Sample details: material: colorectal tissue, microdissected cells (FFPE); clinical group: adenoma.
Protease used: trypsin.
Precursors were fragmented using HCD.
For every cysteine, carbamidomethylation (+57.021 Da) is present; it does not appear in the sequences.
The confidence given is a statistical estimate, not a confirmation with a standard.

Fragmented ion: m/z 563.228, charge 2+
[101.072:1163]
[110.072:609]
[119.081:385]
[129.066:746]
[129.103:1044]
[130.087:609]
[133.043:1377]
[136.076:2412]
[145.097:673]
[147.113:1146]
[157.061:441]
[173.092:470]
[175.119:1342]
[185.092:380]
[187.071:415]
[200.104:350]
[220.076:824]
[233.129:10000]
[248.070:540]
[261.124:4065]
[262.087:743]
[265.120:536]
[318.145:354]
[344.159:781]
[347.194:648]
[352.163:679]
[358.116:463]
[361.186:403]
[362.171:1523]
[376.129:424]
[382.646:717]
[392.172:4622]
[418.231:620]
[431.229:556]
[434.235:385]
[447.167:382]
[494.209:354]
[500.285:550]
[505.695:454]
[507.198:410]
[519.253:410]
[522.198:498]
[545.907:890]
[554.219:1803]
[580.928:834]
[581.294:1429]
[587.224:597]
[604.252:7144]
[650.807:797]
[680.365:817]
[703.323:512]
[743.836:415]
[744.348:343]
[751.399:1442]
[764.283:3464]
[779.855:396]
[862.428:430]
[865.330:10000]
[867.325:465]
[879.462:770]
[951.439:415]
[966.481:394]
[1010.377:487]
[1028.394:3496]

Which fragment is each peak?
175.119 → y1
392.172 → y3
507.198 → y4
604.252 → y5
764.283 → y6
382.646 → y6++
865.330 → y7
1028.394 → y8
261.124 → b2
362.171 → b3
522.198 → b4
587.224 → y5-NH3
1010.377 → y8-H2O
505.695 → y8-H2O++
344.159 → b3-H2O
233.129 → a2
494.209 → a4
554.219 → p-H2O++
262.087 → int(TC)
265.120 → int(YT)
133.043 → imm. C(cam)
136.076 → imm. Y

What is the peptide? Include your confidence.
PYTCPDCGR
Confidence in the match: high
Lower-ranked matches: n/a

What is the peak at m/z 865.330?
Ion y7 is the peak at m/z 865.330: the last 7 residues (TCPDCGR), charge 1+.

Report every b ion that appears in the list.
b2, b3 and b4.